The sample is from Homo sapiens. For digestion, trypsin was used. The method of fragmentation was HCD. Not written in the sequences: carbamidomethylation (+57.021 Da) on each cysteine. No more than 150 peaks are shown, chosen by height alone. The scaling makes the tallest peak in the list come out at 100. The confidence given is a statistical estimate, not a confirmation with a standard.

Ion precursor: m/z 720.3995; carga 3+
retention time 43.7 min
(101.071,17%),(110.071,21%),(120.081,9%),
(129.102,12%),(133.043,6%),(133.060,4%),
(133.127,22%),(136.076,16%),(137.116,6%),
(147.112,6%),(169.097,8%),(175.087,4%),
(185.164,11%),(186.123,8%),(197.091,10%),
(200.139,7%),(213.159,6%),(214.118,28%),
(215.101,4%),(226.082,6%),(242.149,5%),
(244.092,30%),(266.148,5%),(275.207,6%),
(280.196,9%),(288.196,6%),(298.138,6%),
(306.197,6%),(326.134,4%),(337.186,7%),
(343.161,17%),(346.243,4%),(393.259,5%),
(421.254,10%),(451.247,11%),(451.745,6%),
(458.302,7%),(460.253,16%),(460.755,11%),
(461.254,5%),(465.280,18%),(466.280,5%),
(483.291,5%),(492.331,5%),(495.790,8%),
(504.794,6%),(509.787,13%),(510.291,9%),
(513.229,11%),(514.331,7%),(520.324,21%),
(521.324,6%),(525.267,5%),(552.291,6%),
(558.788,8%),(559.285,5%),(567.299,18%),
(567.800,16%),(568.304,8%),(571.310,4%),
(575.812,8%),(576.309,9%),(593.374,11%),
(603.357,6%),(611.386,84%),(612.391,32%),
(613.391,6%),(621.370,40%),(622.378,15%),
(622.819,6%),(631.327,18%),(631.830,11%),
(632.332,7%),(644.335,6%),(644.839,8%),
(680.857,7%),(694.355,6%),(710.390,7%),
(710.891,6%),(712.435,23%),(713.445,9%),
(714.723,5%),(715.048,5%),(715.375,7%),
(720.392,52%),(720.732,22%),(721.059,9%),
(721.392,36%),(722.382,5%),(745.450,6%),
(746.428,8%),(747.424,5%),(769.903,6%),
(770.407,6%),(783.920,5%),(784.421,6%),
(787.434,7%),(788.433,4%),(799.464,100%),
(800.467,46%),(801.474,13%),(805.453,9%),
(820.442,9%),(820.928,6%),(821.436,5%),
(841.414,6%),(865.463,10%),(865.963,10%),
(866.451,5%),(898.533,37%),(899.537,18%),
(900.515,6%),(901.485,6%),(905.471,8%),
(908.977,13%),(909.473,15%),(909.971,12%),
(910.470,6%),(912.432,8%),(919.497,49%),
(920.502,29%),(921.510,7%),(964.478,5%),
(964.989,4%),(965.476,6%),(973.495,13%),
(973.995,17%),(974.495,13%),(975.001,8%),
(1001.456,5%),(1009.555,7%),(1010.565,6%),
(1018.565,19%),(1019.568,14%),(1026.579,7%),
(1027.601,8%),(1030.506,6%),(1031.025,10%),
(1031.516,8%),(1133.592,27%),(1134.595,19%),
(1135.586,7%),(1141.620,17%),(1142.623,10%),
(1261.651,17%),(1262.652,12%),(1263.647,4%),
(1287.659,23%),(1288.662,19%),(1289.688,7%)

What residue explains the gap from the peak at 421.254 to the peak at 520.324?
Gap of 99.070 observed, consistent with residue mass 99.068 for valine (V).

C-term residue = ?
K, that is, lysine.

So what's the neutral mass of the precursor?
2158.177 Da [(m/z − 1.00728) × 3].

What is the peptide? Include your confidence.
LGLHVTPSNVDQVSTPPAAKK
Posterior probability: 99%
Other contenders: none

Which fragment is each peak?
ion	m/z
immonium Q	101.071
immonium H	110.071
y1-H2O+	129.102
y1+	147.112
internal-PA	169.097
internal-NV-CO	186.123
internal-AK	200.139
internal-NV	214.118
internal-VD	215.101
internal-DQ	244.092
internal-PPA	266.148
y2+	275.207
y6++	306.197
internal-PPAA	337.186
internal-VDQ	343.161
y3+	346.243
a4+	393.259
b4+	421.254
b9-H2O++	451.247
b9-H2O++ M+1	451.745
b9++	460.253
b9++ M+1	460.755
b9++ M+2	461.254
internal-PPAAK	465.280
internal-PPAAK M+1	466.280
a5+	492.331
y10-H2O++	504.794
b10++	509.787
b10++ M+1	510.291
internal-PSNVD	513.229
y5+	514.331
b5+	520.324
b5+ M+1	521.324
b11-NH3++	558.788
b11-NH3++ M+1	559.285
b11++	567.299
b11++ M+1	567.800
b11++ M+2	568.304
y11++	571.310
a6+	593.374
b6-H2O+	603.357
y6+	611.386
y6+ M+1	612.391
y6+ M+2	613.391
b6+	621.370
b6+ M+1	622.378
b12-NH3++	622.819
b12++	631.327
b12++ M+1	631.830
b12++ M+2	632.332
b13++	680.857
y7+	712.435
y7+ M+1	713.445
precursor-NH3+++	714.723
b14-H2O++	715.375
precursor+++	720.392
precursor+++ M+1	720.732
y15++	769.903
y15++ M+1	770.407
b8-H2O+	787.434
b8-H2O+ M+1	788.433
y8+	799.464
y8+ M+1	800.467
y8+ M+2	801.474
b8+	805.453
y16++	820.442
y9+	898.533
y9+ M+1	899.537
b9-H2O+	901.485
b9+	919.497
b9+ M+1	920.502
b9+ M+2	921.510
y10-NH3+	1009.555
y10-NH3+ M+1	1010.565
b10+	1018.565
b10+ M+1	1019.568
y10+	1026.579
b11+	1133.592
b11+ M+1	1134.595
y11+	1141.620
y11+ M+1	1142.623
b12+	1261.651
b12+ M+1	1262.652
b12+ M+2	1263.647